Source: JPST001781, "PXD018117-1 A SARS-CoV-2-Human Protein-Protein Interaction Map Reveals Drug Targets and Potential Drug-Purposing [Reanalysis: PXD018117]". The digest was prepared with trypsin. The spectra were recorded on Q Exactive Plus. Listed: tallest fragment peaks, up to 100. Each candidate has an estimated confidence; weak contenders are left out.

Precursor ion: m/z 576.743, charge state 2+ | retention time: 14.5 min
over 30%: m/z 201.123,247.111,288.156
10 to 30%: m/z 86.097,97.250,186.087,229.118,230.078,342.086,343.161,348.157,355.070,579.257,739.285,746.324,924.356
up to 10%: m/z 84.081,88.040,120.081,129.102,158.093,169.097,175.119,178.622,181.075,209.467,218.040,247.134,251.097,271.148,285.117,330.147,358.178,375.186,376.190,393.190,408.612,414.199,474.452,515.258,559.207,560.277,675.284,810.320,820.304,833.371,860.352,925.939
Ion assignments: {"y1": 175.119, "y3": 393.190, "y5": 579.257, "y6": 739.285, "y7": 810.320, "y8": 924.356, "b2": 229.118, "b3": 343.161, "b4": 414.199, "y1-NH3": 158.093, "y5-CH4SO": 515.258, "y6-CH4SO": 675.284, "y7-CH4SO": 746.324, "a1": 88.040, "a2": 201.123, "immonium L/I": 86.097}
Rank 1: DINAC[+57.0215]GEM[+15.9949]AR (high, 99%)
Chemical formula: C43H73N15O18S2
Calculated monoisotopic mass: 1151.4699 Da
Intensity explained: 40%